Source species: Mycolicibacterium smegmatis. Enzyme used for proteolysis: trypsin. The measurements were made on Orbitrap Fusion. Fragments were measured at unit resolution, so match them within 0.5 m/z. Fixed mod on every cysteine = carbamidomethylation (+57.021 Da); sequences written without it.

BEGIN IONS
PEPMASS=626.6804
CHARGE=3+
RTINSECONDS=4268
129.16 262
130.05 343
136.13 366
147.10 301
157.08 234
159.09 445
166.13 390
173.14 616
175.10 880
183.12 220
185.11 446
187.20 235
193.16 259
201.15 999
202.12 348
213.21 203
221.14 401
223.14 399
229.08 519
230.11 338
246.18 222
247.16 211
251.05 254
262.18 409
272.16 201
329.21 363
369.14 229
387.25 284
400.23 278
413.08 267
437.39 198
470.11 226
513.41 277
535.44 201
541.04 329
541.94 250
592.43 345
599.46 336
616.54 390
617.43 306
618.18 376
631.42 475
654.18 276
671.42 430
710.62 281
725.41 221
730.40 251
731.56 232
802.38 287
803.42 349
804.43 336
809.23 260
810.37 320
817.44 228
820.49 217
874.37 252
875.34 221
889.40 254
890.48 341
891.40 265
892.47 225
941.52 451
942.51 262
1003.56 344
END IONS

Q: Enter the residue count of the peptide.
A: 20 residues.

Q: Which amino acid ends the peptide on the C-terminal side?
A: It is arginine (R).

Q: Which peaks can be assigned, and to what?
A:
157.08 y1-H2O
175.10 y1
329.21 y3
400.23 y4
513.41 y5
671.42 y7
725.41 b7
820.49 b8-H2O
890.48 y19 2+
941.52 y11
942.51 y11 M+1

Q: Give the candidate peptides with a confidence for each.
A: {"VM(ox)PNAPVIVGGGVSALAPGR": 0.99}

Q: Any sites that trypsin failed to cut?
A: No site was missed.